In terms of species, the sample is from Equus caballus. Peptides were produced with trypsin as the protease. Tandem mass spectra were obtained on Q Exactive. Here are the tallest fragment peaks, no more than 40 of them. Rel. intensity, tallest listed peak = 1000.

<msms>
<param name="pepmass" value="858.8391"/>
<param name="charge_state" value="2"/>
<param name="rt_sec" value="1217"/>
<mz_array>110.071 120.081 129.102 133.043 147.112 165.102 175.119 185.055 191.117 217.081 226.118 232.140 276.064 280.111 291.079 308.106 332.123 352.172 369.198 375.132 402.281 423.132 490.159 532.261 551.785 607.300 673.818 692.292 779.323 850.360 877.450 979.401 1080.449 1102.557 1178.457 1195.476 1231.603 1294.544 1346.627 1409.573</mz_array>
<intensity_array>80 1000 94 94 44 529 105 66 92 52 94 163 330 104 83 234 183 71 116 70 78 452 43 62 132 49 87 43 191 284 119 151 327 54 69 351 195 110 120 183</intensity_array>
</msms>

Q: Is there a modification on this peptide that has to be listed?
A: Yes, report carbamidomethylation on C2 and carbamidomethylation on C10.

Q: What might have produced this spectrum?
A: FC(+57.02)DVDTEASC(+57.02)YHGR
How sure: 99%
Next best: none

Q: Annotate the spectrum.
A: [(110.071, "imm. H"), (120.081, "imm. F"), (133.043, "imm. C(cam)"), (175.119, "y1"), (217.081, "int(DT)"), (232.140, "y2"), (276.064, "int(C(+57.02)D)"), (280.111, "a2"), (308.106, "b2"), (352.172, "y3-NH3"), (369.198, "y3"), (375.132, "int(C(+57.02)DV)"), (423.132, "b3"), (490.159, "int(C(+57.02)DVD)"), (532.261, "y4"), (692.292, "y5"), (779.323, "y6"), (850.360, "y7"), (979.401, "y8"), (1080.449, "y9"), (1178.457, "y10-NH3"), (1195.476, "y10"), (1294.544, "y11"), (1409.573, "y12")]

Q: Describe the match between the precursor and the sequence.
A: The mass error is -1.8 ppm, as the calculated m/z is 858.8407.